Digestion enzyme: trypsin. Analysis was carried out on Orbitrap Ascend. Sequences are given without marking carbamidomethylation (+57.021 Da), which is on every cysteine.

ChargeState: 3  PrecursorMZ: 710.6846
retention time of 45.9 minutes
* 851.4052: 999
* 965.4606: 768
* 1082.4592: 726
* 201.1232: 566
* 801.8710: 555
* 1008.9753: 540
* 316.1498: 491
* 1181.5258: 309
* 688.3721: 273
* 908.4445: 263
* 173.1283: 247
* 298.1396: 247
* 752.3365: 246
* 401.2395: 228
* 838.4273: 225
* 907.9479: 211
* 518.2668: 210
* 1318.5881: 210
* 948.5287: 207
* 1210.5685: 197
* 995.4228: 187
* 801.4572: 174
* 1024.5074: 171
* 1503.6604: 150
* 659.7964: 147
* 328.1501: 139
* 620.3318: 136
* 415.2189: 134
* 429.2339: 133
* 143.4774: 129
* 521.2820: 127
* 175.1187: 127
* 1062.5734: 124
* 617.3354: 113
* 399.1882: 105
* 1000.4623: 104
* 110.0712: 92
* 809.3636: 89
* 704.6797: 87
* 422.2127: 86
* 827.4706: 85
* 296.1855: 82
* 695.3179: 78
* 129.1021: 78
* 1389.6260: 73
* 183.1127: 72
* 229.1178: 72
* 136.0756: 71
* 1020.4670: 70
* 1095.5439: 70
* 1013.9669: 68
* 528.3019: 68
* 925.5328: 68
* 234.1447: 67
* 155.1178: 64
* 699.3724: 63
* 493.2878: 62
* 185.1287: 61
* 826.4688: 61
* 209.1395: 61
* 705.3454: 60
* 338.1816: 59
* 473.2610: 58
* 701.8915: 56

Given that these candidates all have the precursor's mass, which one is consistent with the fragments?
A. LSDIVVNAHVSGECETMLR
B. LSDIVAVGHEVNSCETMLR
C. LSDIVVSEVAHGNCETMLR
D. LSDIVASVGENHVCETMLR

Selected: A, LSDIVVNAHVSGECETMLR.

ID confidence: 99%
Peak labels: y1 175.1187, y6 809.3636, y8 995.4228, y9 1082.4592, y10 1181.5258, y11 1318.5881, y11(2+) 659.7964, y12 1389.6260, y12(2+) 695.3179, y13 1503.6604, y13(2+) 752.3365, y14(2+) 801.8710, y15(2+) 851.4052, y16(2+) 907.9479, y17(2+) 965.4606, y18(2+) 1008.9753, b2 201.1232, b3 316.1498, b4 429.2339, b5 528.3019, y18-NH3(2+) 1000.4623, b2-H2O 183.1127, b3-H2O 298.1396, a2 173.1283, a4 401.2395, parent-H2O(3+) 704.6797, internal DI 229.1178, internal SDIV 415.2189, internal VNAH 422.2127, H immonium 110.0712, y16(2+) iso1 908.4445